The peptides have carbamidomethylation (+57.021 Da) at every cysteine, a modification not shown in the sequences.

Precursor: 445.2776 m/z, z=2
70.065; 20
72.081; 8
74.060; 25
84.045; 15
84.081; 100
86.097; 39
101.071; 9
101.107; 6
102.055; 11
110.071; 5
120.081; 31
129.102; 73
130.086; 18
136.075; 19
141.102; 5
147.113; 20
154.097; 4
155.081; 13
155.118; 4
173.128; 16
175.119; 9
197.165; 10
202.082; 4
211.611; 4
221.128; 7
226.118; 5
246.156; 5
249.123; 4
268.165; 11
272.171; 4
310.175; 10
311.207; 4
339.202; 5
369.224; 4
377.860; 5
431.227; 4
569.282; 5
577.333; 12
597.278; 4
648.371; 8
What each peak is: 147.113 y1 +K | 310.175 y2 +Y | 577.333 y5 +PGL | 648.371 y6 +A | 129.102 y1-H2O | 130.086 y1-NH3 | 101.107 a1 | 226.118 int APG | 268.165 int PGL | 339.202 int IAPG | 431.227 int PGLY | 70.065 P immonium | 84.081 K-NH3 immonium | 86.097 L/I immonium | 136.075 Y immonium
What it could be: {"KIAPGLYK": "high, 99%"}
Monoisotopic mass: 888.5433 Da
Explained intensity: 62%
Cleavages seen: 4 of 7
Protein: Pantothenate synthetase (panC, Q8X930)
Taxon: Escherichia coli
Measured neutral mass: 888.541 Da
Order not shown by the fragments: K1-I2, P4-L6

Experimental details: Species: Escherichia coli. Enzyme used for proteolysis: trypsin. These are HCD spectra acquired on Q Exactive.